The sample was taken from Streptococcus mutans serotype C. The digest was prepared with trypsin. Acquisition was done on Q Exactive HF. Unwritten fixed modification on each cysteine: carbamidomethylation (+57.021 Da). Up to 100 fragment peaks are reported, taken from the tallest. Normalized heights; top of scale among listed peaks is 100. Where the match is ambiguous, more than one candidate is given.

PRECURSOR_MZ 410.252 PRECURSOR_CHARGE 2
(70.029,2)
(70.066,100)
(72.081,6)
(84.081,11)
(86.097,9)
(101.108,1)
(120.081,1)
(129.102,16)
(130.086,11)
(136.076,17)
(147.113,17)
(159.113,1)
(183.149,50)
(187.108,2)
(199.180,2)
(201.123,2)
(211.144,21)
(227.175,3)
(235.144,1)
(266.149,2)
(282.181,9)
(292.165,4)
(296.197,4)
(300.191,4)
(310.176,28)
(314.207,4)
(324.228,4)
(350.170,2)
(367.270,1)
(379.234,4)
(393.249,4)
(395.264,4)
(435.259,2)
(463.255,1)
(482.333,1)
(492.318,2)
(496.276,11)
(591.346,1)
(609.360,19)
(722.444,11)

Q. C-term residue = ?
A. It is lysine (K).

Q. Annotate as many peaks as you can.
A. 70.066 imm. P, 72.081 imm. V, 84.081 imm. K-NH3, 86.097 imm. L/I, 101.108 imm. K, 129.102 y1-H2O, 130.086 y1-NH3, 136.076 imm. Y, 147.113 y1, 159.113 internal SV-CO, 183.149 a2, 187.108 internal SV, 199.180 internal LL-CO, 201.123 internal LS, 211.144 b2, 227.175 internal LL, 282.181 internal LSV-H2O, 292.165 y2-H2O, 296.197 internal LLS-H2O, 300.191 internal LSV, 310.176 y2, 314.207 internal LLS, 324.228 b3, 350.170 internal SVY, 393.249 b4-H2O, 463.255 internal LSVY, 492.318 b5-H2O, 496.276 y4, 591.346 y5-H2O, 609.360 y5, 722.444 y6

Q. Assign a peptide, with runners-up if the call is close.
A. PLLSVYK (0.99)

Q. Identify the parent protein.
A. Aldehyde-alcohol dehydrogenase (adhE, A0AAX1K2M4), residues 351 to 357.

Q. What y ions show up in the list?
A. y1, y2, y4, y5 and y6.

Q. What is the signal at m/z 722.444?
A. m/z 722.444 = y6; the last 6 residues (LLSVYK), charge 1+.